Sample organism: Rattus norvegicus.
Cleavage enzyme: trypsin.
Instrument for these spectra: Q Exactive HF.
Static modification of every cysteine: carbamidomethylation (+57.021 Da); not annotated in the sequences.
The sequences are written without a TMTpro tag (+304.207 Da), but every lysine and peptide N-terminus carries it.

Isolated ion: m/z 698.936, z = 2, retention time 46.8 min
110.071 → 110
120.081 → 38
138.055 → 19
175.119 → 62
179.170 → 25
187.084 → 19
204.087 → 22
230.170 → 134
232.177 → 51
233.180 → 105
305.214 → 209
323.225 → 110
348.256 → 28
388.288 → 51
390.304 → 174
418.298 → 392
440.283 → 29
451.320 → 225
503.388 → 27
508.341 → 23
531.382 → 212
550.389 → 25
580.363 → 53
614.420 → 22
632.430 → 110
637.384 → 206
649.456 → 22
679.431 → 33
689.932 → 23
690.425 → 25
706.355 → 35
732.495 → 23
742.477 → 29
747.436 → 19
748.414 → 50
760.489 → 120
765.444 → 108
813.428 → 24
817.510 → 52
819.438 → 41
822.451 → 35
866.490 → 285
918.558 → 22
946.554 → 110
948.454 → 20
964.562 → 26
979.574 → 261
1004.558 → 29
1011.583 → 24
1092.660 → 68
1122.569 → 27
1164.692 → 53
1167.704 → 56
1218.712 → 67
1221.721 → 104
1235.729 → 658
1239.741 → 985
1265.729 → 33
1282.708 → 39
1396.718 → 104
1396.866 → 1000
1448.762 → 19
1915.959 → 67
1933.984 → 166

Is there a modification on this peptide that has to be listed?
No modification to report.

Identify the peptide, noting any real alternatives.
IITQGEK
Estimated confidence: 0.99

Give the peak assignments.
y1 (451.320), y2 (580.363), y3 (637.384), y4 (765.444), y5 (866.490), y6 (979.574), b1 (418.298), b2 (531.382), b3 (632.430), b4 (760.489), b5 (817.510), b6 (946.554), y4-H2O (747.436), y4-NH3 (748.414), b3-H2O (614.420), b4-H2O (742.477), a1 (390.304), a2 (503.388), a4 (732.495), a6 (918.558), p-H2O 2+ (689.932), p-NH3 2+ (690.425), p (1396.866), whole tag (305.214)

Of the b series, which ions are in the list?
b1, b2, b3, b4, b5 and b6.